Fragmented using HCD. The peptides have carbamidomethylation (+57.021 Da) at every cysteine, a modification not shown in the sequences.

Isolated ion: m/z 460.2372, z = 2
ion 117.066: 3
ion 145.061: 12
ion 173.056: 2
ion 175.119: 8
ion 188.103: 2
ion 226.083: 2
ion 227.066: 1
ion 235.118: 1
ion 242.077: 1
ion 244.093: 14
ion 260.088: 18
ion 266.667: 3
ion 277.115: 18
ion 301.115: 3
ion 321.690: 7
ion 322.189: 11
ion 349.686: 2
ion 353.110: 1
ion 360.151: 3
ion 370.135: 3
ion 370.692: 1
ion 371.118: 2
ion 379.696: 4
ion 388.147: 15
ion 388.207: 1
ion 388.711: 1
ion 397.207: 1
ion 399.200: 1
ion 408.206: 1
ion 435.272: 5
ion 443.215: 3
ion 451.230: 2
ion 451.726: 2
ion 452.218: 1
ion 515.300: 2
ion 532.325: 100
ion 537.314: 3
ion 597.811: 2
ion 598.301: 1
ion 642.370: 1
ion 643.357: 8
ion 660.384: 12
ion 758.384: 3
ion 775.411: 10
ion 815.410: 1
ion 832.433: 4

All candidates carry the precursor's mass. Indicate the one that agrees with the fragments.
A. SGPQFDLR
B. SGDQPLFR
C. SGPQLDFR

SGDQPLFR, candidate B.

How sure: 0.99
Interpreted peaks:
  532.33 y4
  260.09 b3
  388.15 b4
  244.09 internal DQ
  145.06 b2
  660.38 y5
  322.19 y2
  775.41 y6
  175.12 y1
  643.36 y5-NH3
  435.27 y3
  379.70 y6-NH3++
  832.43 y7
  117.07 a2
  301.12 internal GDQ
  266.67 y4++
  370.14 b4-H2O
  360.15 a4
  758.38 y6-NH3
  451.73 parent-NH3++
  371.12 b4-NH3
  173.06 internal GD
  451.23 parent-H2O++
  515.30 y4-NH3
  242.08 b3-H2O
  815.41 y7-NH3
  388.21 y6++
  408.21 y7-NH3++